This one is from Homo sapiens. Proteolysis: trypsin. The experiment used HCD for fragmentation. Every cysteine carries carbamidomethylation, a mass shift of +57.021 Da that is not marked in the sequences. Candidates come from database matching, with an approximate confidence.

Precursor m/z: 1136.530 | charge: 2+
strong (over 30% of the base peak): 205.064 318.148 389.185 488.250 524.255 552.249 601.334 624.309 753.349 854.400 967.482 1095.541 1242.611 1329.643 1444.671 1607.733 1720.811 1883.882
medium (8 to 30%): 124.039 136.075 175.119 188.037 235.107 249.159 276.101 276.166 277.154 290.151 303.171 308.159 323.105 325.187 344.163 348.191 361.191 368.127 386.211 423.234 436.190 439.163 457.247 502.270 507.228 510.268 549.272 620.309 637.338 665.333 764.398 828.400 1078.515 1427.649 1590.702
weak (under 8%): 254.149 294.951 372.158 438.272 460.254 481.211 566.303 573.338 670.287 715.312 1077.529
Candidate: GM(+15.99)LAYLYDSFQLTENSFTR (0.99)
Molecular formula: C102H150N24O33S; From protein: DNA polymerase subunit gamma-2 (POLG2, Q9UHN1); Species: Homo sapiens; Observed mass: 2271.045 Da; Order not fixed by the main ion series: G1-M2
Annotation:
175.119	y1
276.166	y2
423.234	y3
510.268	y4
624.309	y5
753.349	y6
854.400	y7
967.482	y8
1095.541	y9
1242.611	y10
1329.643	y11
1444.671	y12
1607.733	y13
1720.811	y14
1883.882	y15
205.064	b2
318.148	b3
389.185	b4
552.249	b5
665.333	b6
828.400	b7
1077.529	y9-H2O
1078.515	y9-NH3
1427.649	y12-NH3
1590.702	y13-NH3
254.149	b3-CH4SO
325.187	b4-CH4SO
488.250	b5-CH4SO
601.334	b6-CH4SO
764.398	b7-CH4SO
290.151	a3
361.191	a4
524.255	a5
637.338	a6
235.107	int. AY
249.159	int. YL-CO
277.154	int. YL
348.191	int. LAY
136.075	imm Y